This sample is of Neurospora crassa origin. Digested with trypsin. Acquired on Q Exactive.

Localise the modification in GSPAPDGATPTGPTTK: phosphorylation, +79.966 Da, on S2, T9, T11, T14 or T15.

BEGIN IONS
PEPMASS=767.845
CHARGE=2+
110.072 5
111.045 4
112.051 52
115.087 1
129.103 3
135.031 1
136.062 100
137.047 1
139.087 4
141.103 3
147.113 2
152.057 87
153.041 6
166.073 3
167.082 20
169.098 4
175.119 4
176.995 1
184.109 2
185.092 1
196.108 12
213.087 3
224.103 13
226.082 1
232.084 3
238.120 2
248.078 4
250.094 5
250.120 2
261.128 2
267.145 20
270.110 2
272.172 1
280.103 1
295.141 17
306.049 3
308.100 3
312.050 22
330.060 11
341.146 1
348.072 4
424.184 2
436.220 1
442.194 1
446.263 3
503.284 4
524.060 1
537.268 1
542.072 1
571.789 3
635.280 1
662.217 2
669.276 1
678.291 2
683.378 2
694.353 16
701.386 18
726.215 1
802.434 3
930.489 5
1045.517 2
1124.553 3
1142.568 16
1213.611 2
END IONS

A fit to y(8) at 802.434, y(10) at 930.489 and y(12) at 1142.568 is obtained with S2 and not with T9. Compatible with y(7) at 701.386, y(10) at 930.489 and y(12) at 1142.568: S2. Not compatible: T11. It is S2, and not T14, that fits y(7) at 701.386, y(10) at 930.489 and y(12) at 1142.568. Position of the modification: S2. Written out: GS[+79.9663]PAPDGATPTGPTTK.

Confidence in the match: 99%
What each peak is:
129.103	y(1)-H2O
147.113	y(1)
224.103	b(3)-H3PO4
295.141	b(4)-H3PO4
446.263	y(4)
503.284	y(5)
571.789	y(12)^2+
635.280	b(8)-H3PO4
662.217	b(7)
683.378	y(7)-H2O
701.386	y(7)
802.434	y(8)
930.489	y(10)
1045.517	y(11)
1124.553	y(12)-H2O
1142.568	y(12)
1213.611	y(13)